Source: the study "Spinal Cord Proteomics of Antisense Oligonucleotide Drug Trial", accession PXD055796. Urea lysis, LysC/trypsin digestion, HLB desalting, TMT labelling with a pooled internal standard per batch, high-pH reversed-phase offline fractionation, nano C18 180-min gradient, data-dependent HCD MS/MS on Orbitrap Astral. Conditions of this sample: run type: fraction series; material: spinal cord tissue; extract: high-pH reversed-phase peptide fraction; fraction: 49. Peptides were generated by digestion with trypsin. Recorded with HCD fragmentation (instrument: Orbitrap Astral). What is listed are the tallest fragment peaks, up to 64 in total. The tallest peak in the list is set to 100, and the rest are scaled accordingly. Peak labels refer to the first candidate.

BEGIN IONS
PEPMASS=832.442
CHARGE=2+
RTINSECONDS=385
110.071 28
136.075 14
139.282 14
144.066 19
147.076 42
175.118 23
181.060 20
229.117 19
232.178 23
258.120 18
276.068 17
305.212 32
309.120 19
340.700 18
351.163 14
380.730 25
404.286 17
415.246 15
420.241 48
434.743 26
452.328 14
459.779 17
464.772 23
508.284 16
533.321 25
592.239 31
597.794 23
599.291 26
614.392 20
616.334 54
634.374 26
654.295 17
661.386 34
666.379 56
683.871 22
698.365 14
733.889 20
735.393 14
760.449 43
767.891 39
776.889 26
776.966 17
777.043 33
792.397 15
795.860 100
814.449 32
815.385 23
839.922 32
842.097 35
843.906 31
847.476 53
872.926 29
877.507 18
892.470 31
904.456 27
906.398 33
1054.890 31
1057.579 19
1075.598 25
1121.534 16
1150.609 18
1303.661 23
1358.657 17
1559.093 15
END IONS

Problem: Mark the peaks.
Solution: 847.476 = b5 | 420.241 = b1 | 760.449 = b4 | 147.076 = y1 | 661.386 = b3 | 305.212 = cleaved tag | 533.321 = b2 | 1075.598 = b7 | 229.117 = y2-NH3 | 1057.579 = b7-H2O

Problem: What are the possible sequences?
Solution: (+304.21)-DLQVSVESQQVQ
Confidence: 0.99

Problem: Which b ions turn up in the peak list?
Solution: b1, b2, b3, b4, b5 and b7.